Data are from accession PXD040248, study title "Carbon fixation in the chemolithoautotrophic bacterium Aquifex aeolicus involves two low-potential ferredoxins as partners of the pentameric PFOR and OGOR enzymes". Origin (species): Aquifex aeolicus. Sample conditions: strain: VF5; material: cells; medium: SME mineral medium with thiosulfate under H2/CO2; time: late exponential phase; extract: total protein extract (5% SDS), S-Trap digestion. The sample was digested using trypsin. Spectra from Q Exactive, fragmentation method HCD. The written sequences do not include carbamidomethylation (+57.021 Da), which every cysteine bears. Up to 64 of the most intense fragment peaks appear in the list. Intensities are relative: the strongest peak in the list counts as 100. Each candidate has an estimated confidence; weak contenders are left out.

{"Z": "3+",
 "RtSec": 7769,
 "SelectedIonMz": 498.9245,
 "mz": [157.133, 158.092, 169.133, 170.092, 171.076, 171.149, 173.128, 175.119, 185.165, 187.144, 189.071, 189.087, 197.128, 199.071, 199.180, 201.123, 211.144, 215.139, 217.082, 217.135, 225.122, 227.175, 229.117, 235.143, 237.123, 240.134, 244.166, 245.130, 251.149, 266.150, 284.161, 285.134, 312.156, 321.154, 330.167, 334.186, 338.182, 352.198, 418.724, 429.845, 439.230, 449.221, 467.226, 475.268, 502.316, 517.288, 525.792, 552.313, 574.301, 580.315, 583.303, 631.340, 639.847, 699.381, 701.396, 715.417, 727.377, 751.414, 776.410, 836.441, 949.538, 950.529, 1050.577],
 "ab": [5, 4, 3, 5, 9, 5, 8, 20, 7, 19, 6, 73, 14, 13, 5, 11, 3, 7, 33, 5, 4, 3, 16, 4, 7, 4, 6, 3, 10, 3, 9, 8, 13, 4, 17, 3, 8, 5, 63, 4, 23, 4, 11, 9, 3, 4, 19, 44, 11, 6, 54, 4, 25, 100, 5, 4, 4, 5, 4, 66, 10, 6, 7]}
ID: DTLDTLHFLTYR
Certainty: firm
Modified residues: none | Chemical formula: C68H103N17O21 | Calculated mass: 1493.7514 Da | Backbone bonds with an ion: 10 of 11 | Protein match: TolC family protein (aq_1332, O67351) | Residues: 391-402 | Taxon: Aquifex aeolicus | Cleavage: one end was not made by the enzyme
Ion assignments:
175.119	y1 +R
338.182	y2 +Y
439.230	y3 +T
552.313	y4 +L
699.381	y5 +F
836.441	y6 +H
418.724	y6^2
949.538	y7 +L
475.268	y7^2
1050.577	y8 +T
525.792	y8^2
583.303	y9^2 +D
639.847	y10^2 +L
217.082	b2 +DT
330.167	b3 +L
158.092	y1-17
321.154	y2-17
574.301	y9-18^2
631.340	y10-17^2
199.071	b2-18
312.156	b3-18
189.087	a2
187.144	internal TL-28
197.128	internal TL-18
201.123	internal LD-28
215.139	internal TL
229.117	internal LD
251.149	internal LH
285.134	internal HF
334.186	internal TLH-18
352.198	internal TLH
467.226	internal DTLH